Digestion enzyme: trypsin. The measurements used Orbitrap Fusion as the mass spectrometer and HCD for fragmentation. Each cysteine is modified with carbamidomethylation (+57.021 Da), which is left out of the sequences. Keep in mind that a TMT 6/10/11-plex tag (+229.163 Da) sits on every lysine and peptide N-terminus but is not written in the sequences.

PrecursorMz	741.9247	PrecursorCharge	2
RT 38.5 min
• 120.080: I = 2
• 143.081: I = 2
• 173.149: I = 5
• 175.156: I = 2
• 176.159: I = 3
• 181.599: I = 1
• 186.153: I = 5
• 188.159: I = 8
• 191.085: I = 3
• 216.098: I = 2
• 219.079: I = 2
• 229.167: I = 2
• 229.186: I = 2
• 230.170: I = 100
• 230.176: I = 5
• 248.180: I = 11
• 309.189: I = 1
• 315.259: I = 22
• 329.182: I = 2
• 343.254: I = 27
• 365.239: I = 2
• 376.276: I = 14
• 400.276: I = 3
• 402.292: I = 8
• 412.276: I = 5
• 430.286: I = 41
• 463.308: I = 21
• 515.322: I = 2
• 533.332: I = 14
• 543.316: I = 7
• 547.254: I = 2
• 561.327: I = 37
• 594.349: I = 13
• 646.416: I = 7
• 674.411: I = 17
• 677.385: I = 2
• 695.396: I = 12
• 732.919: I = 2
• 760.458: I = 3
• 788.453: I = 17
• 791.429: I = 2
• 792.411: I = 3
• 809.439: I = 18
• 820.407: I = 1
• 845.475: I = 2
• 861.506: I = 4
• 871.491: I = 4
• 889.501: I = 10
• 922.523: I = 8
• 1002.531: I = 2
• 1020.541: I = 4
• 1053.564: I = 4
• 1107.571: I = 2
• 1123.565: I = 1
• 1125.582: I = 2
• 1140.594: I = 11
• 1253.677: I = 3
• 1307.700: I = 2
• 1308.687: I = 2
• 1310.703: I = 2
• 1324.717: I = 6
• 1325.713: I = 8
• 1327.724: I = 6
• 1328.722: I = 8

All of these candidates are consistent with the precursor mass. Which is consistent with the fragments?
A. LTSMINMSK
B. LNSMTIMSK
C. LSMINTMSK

Answer: C
Number of matched b and y ions: 8 for A, 8 for B and 16 for C.

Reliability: 0.99
Annotation:
m/z 191.085: internal SM-CO
m/z 216.098: internal NT
m/z 219.079: internal SM
m/z 230.170: cleaved tag
m/z 315.259: a1
m/z 329.182: internal INT
m/z 343.254: b1
m/z 376.276: y1
m/z 402.292: a2
m/z 412.276: b2-H2O
m/z 430.286: b2
m/z 463.308: y2
m/z 533.332: a3
m/z 543.316: b3-H2O
m/z 561.327: b3
m/z 594.349: y3
m/z 646.416: a4
m/z 674.411: b4
m/z 677.385: y4-H2O
m/z 695.396: y4
m/z 732.919: precursor-H2O^2
m/z 760.458: a5
m/z 788.453: b5
m/z 791.429: y5-H2O
m/z 792.411: y5-NH3
m/z 809.439: y5
m/z 861.506: a6
m/z 871.491: b6-H2O
m/z 889.501: b6
m/z 922.523: y6
m/z 1002.531: b7-H2O
m/z 1020.541: b7
m/z 1053.564: y7
m/z 1107.571: b8
m/z 1123.565: y8-NH3
m/z 1140.594: y8